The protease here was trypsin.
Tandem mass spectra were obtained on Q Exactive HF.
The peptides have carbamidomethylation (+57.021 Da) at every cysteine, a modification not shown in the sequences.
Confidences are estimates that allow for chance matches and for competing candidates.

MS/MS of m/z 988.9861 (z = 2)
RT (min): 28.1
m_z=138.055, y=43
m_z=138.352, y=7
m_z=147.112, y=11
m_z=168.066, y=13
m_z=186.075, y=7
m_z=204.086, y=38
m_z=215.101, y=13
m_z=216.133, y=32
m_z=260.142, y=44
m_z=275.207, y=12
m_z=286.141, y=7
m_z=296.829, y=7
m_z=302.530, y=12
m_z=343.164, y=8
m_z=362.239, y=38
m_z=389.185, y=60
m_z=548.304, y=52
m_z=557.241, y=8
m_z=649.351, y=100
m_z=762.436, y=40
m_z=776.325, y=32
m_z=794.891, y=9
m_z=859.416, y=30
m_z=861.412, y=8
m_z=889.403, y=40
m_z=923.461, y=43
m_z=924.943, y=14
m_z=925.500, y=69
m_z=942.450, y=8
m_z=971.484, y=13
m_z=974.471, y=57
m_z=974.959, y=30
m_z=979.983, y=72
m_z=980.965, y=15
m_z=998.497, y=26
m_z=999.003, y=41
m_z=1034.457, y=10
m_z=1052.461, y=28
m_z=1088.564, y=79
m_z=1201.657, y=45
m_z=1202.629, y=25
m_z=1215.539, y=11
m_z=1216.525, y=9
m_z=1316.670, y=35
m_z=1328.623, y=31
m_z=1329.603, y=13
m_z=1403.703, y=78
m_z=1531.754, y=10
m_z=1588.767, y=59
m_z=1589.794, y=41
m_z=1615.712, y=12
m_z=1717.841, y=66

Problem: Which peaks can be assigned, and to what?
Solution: 147.112 (y1 +K), 275.207 (y2 +K), 362.239 (y3 +S), 548.304 (y5 +GE), 649.351 (y6 +T), 762.436 (y7 +I), 925.500 (y8 +Y), 1088.564 (y9 +Y), 1201.657 (y10 +I), 1316.670 (y11 +D), 1403.703 (y12 +S), 1531.754 (y13 +Q), 1588.767 (y14 +G), 794.891 (y14++), 1717.841 (y15 +E), 859.416 (y15++), 923.461 (y16++ +K), 260.142 (b2 +MK), 389.185 (b3 +E), 776.325 (b7), 889.403 (b8 +I), 1052.461 (b9 +Y), 1215.539 (b10 +Y), 1328.623 (b11 +I), 1615.712 (b14 +TGE), 557.241 (b5-NH3), 1034.457 (b9-H2O), 861.412 (a8), 979.983 (parent-H2O++), 216.133 (internal SK)

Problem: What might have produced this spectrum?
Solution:
- MKEGQSDIYYITGESKK, almost certain

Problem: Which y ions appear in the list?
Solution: y1, y2, y3, y5, y6, y7, y8, y9, y10, y11, y12, y13, y14, y15 and y16.

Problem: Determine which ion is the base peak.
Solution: m/z 649.351 corresponds to y6, i.e. the last 6 residues (TGESKK), charge 1+.

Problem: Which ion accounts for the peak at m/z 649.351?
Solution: At m/z 649.351 the ion is y6, which denotes the last 6 residues (TGESKK), charge 1+.